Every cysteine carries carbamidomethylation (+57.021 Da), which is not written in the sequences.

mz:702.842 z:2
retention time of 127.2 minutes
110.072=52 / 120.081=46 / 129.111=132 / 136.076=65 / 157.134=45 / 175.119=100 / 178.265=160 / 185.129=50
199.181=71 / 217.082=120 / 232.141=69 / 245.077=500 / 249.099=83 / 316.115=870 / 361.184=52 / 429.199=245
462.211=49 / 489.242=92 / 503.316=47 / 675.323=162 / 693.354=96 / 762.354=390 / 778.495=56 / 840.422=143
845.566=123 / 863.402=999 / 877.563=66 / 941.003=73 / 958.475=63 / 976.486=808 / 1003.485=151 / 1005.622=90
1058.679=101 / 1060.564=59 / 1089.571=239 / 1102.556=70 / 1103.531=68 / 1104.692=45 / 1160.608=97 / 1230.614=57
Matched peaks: y1 +R at 175.119; y2 +G at 232.141; y3 +E at 361.184; y4 +Q at 489.242; y5 +W at 675.323; y6 +S at 762.354; y7 +T at 863.402; y8 +L at 976.486; y9 +L at 1089.571; y10 +A at 1160.608; b2 +DE at 245.077; b3 +A at 316.115; b4 +L at 429.199; y8-H2O at 958.475; a2 at 217.082; int. AL-CO at 157.134; int. AL at 185.129
Peptide call: DEALLTSWQEGR, confident, 99%
Modifications: none; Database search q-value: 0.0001; Protein's organism: Rhizobium etli; Neutral mass: 1403.669 Da; Order taken from the database: D1-E2
Likely interfering peptide: IIGRPQLVQVYFNTTTTR, 3+, precursor 703.06. Ions: y6 at 693.354; b7 at 778.495; y7 at 840.422; b8 at 877.563; y8 at 1003.485; b9 at 1005.622; y9 at 1102.556; b10 at 1104.692; y10 at 1230.614

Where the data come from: The sample originates from Rhizobium etli CFN 42. Conditions of this sample: strain: CFN42; material: free-living cells; setting: free-living culture; time: 6 h growth; medium: minimal medium with ammonium chloride and succinate. Digestion was done with trypsin. Fragmentation: HCD; instrument: LTQ.